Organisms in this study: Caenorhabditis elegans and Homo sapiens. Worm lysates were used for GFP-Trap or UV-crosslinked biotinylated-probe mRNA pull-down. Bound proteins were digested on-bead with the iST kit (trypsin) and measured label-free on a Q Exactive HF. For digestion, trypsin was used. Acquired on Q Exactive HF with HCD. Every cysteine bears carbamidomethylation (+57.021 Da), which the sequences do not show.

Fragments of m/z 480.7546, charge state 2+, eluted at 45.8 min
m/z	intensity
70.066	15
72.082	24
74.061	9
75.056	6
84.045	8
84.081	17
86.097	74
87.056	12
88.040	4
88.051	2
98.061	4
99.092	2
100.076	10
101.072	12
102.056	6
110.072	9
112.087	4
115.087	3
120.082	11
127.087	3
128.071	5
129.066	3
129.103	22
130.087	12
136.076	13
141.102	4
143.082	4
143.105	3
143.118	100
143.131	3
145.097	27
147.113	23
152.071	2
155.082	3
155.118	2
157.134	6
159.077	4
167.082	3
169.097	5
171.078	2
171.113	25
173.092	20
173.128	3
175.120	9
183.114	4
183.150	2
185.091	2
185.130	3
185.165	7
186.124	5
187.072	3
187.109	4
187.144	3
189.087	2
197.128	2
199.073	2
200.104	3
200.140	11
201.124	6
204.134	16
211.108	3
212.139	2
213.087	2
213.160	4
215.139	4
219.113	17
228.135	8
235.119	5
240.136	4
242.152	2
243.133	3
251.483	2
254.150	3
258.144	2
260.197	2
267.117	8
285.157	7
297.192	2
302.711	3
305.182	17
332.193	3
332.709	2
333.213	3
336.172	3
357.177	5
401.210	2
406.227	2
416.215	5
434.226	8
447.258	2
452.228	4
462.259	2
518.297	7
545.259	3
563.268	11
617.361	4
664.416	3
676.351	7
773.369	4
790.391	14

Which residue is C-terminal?
Lysine [K].

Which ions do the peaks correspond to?
147.113  y1 +K
204.134  y2 +G
305.182  y3 +T
434.226  y4 +E
563.268  y5 +E
676.351  y6 +L
790.391  y7 +N
171.113  b2 +GI
285.157  b3 +N
129.103  y1-H2O
130.087  y1-NH3
186.124  y2-H2O
187.109  y2-NH3
416.215  y4-H2O
545.259  y5-H2O
773.369  y7-NH3
143.118  a2
159.077  internal TG
200.140  internal IN-CO
215.139  internal LE-CO
228.135  internal IN
243.133  internal LE
357.177  internal NLE
74.061  imm(T)
84.045  imm(E-H2O)
84.081  imm(K-NH3)
86.097  imm(L/I)
87.056  imm(N)
102.056  imm(E)

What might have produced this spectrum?
  GINLEETGK (prob. 99%)

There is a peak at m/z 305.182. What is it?
Identity of m/z 305.182: y3 - the last 3 residues (TGK), charge 1+.

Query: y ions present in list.
y1, y2, y3, y4, y5, y6 and y7.

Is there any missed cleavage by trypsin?
It has none.

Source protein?
ATP synthase subunit alpha, mitochondrial (atp-1, Q9XXK1, Caenorhabditis elegans), residues 50 to 58.